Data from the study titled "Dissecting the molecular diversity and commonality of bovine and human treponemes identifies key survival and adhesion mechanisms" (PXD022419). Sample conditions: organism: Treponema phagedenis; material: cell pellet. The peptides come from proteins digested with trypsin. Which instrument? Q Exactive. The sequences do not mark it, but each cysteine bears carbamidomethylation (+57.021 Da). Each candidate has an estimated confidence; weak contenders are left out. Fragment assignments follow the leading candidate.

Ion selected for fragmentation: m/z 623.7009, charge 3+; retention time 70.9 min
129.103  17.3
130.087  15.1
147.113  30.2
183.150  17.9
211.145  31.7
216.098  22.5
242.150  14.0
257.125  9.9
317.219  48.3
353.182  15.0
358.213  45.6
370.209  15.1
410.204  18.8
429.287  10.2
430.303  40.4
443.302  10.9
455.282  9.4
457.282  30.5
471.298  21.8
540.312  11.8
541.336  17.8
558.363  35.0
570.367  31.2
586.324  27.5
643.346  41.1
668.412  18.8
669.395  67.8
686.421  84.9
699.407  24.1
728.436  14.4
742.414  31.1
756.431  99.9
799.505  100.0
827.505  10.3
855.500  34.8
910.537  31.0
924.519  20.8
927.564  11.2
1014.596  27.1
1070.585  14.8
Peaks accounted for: y1 +K = 147.11 | y3 +GI = 317.22 | y4 +I = 430.30 | y5 +Q = 558.36 | y6 +Q = 686.42 | y7 +I = 799.51 | y8 +Q = 927.56 | y9 +S = 1014.60 | b2 +IP = 211.15 | b4 +IF = 471.30 | b5 +V = 570.37 | b6 +E = 699.41 | b7 +G = 756.43 | b8 +V = 855.50 | b10 +SQ = 1070.59 | y1-H2O = 129.10 | y1-NH3 = 130.09 | y5-NH3 = 541.34 | y6-NH3 = 669.40 | y8-NH3 = 910.54 | b9-H2O = 924.52 | a2 = 183.15 | a4 = 443.30 | a7 = 728.44 | a8 = 827.51 | internal SQ = 216.10 | internal QI = 242.15 | internal QQ = 257.13 | internal PIF = 358.21 | internal QIQ = 370.21 | internal PIFV = 457.28 | internal PIFVE = 586.32 | internal PIFVEG = 643.35
Top hit: IPIFVEGVSQIQQIGIK
Probability correct: 98%
Other candidates: nothing close
Calculated mass: 1868.0771 Da | Precursor mass error: +2.0 ppm | Intensity explained: 90% | Order not fixed by the main ion series: I1-P2, I3-F4, G15-I16